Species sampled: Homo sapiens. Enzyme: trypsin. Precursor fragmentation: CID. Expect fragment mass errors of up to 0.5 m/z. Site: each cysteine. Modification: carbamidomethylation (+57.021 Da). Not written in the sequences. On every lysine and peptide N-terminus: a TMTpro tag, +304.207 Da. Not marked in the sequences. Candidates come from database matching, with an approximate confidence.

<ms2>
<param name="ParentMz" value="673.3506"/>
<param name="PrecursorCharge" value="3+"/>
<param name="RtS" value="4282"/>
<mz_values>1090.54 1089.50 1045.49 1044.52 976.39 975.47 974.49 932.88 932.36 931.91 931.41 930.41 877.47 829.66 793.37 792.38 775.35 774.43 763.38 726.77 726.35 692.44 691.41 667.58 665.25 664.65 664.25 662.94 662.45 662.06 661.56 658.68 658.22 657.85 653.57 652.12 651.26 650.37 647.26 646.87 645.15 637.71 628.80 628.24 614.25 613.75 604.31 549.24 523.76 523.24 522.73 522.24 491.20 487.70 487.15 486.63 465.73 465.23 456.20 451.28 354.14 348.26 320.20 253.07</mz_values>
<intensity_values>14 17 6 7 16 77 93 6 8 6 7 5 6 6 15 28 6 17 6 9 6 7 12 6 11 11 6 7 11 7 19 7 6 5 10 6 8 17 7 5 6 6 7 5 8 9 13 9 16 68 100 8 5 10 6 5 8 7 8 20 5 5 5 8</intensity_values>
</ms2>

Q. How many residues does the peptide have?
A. Number of residues: 14.

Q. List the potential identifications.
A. WLSTHDPNITWSTR
Confidence in the match: 0.99

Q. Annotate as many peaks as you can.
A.
522.73 → b6(2+)
974.49 → y8
792.38 → b4
1089.50 → y9
650.37 → y5
774.43 → b4-18
793.37 → b4+i
1090.54 → y9+i
604.31 → b2
691.41 → b3
664.65 → y11(2+)
487.70 → y8(2+)
549.24 → y4
613.75 → y10(2+)
651.26 → y5+i
465.23 → b5(2+)
1044.52 → b6
775.35 → b4-18+i
877.47 → y7
763.38 → y6
628.24 → b8(2+)
491.20 → b1